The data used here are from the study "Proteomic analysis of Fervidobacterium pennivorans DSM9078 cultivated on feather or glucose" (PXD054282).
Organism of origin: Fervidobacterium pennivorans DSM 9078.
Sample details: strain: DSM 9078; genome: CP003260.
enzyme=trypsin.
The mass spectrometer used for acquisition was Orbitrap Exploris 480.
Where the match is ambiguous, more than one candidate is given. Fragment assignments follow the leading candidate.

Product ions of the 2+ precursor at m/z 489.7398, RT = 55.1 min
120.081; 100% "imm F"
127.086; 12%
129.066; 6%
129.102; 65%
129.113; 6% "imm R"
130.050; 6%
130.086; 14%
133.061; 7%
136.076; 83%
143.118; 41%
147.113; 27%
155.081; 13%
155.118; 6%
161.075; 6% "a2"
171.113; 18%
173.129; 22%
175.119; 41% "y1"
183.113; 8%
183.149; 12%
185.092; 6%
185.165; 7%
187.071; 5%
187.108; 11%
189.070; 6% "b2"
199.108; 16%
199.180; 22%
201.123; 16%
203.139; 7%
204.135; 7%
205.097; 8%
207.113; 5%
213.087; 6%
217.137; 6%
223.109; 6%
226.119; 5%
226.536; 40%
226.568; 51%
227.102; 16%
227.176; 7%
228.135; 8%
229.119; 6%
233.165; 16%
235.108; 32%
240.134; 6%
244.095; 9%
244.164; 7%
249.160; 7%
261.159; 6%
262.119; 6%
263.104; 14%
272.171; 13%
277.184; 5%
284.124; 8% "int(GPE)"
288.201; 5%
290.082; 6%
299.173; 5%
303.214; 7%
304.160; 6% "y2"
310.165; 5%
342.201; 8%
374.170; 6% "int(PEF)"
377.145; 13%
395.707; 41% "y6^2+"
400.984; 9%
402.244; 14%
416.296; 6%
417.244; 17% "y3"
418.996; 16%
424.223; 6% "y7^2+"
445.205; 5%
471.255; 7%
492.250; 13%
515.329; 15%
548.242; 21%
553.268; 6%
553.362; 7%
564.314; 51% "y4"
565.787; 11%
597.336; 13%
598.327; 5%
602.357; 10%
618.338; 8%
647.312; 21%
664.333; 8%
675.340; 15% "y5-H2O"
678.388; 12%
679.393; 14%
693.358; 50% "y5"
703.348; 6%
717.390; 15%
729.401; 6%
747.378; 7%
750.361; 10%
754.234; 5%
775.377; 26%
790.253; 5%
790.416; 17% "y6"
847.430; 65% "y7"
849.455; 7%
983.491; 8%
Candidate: MGPEFLER
ID confidence: almost certain, 99%
Could also be: nothing close
Molecular formula: C43H67N11O13S
Calculated mass: 977.4641 Da
Share of listed intensity explained: 29%
Bonds covered: 7 of 7
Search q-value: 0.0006
Organism: Fervidobacterium pennivorans
Measured neutral mass: 977.465 Da